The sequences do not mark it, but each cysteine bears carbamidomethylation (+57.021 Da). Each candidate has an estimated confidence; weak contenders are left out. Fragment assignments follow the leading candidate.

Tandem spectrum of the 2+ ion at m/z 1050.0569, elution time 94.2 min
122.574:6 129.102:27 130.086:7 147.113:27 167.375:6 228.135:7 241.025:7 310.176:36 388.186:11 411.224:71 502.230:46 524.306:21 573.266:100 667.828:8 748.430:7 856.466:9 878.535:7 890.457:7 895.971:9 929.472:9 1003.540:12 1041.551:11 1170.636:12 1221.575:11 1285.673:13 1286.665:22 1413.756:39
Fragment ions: y1 +K (147.113) | y2 +Y (310.176) | y3 +T (411.224) | y4 +I (524.306) | y7 +LQL (878.535) | y9 +YE (1170.636) | y10 +D (1285.673) | y11 +K (1413.756) | y14 2+ +NAI (856.466) | b3 +[-17.0265]-QYI (388.186) | b4 +N (502.230) | b5 +A (573.266) | b8 +IKD (929.472) | b10 +YE (1221.575) | b11 2+ +L (667.828) | y1-H2O (129.102) | y1-NH3 (130.086) | y6-NH3 (748.430) | prec-NH3 2+ (1041.551) | int(IN) (228.135)
Call: [-17.0265]-QYINAIKDYELQLITYK, near certain
Mods: cyclisation to pyroglutamate on the N-terminus | Molecular formula: C99H151N21O29 | Calculated mass: 2098.0987 Da | Error: +0.3 ppm | Matched intensity: 87% | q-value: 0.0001 | Protein match: Plectin (Plec, Q9QXS1) | Position in protein: 1419-1435 | Taxon: Mus musculus | Measured neutral mass: 2098.099 Da | Order not shown by the fragments: Q1-I3, Y9-E10, Q12-L13

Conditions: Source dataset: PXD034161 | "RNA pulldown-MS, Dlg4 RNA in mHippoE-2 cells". Source organism: Mus musculus. Conditions of this sample: strain: mHippoE-2; material: hippocampal cell line lysate; extract: RNA pulldown, streptavidin-agarose, biotin elution. The proteins were cleaved with trypsin. The instrument was Q Exactive HF.